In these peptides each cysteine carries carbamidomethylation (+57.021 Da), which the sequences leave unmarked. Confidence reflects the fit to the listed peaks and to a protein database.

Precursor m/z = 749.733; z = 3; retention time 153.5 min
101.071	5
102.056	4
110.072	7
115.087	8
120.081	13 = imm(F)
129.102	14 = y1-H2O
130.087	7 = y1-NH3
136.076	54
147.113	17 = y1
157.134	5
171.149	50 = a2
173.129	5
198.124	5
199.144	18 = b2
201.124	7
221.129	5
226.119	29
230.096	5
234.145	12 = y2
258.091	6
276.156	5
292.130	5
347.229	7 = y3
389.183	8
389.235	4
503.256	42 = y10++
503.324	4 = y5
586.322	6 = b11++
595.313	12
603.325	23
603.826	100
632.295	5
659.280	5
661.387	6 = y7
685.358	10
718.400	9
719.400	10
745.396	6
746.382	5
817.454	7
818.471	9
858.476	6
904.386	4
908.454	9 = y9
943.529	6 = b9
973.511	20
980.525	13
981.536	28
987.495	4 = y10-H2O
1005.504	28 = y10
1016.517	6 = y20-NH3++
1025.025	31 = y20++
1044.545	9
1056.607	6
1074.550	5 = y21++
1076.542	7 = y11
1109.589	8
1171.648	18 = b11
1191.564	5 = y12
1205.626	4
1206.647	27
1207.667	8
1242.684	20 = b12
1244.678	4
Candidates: {"VVGGFDRVLLDAPCSGTGVISK": "99%"}
Molecular formula: C98H163N27O31S
Calculated monoisotopic mass: 2246.1729 Da
Explained intensity: 40%
Source protein: 28S rRNA (cytosine(4447)-C(5))-methyltransferase (NOP2, P46087)
Stretches of unproven order: G3-L9, C14-S15, G16-T17, G18-V19

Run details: Organism of origin: Homo sapiens. The sample: method: Q Exactive, LC-MS/MS. Proteolysis: trypsin. Fragmentation by HCD.